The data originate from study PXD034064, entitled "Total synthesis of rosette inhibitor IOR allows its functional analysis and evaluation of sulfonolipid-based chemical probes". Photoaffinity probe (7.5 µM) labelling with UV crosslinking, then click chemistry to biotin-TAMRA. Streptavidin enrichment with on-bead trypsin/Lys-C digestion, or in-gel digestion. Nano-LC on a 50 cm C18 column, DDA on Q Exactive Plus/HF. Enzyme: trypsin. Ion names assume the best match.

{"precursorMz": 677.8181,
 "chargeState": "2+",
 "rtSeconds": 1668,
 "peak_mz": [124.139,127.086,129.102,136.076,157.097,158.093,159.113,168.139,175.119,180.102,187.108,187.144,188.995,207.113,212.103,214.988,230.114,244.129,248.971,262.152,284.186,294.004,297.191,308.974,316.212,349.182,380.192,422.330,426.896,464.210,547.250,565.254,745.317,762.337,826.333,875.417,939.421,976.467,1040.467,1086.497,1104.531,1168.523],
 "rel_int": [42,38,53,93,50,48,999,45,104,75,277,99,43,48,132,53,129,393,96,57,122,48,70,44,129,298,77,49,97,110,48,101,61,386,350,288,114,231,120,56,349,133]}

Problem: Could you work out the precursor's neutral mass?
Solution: 1353.622 Da, found by subtracting 1.00728 from the m/z and multiplying the difference by 2.

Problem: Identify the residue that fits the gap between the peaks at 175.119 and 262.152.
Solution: The step is 87.033; serine (S) has residue mass 87.032 and matches it.

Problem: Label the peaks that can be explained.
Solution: 129.102 (internal VG-CO); 157.097 (internal VG); 158.093 (y1-NH3); 159.113 (a2); 175.119 (y1); 187.108 (b2); 212.103 (internal GAT-H2O); 230.114 (internal GAT); 244.129 (b3); 262.152 (y2); 349.182 (y3); 464.210 (y4); 547.250 (y5-H2O); 565.254 (y5); 762.337 (y7-CH4SO); 826.333 (y7); 875.417 (y8-CH4SO); 939.421 (y8); 976.467 (y9-CH4SO); 1040.467 (y9); 1104.531 (y11-CH4SO); 1168.523 (y11)

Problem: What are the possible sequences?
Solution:
1) SVGATLM[Oxidation]NTDSSR 0.99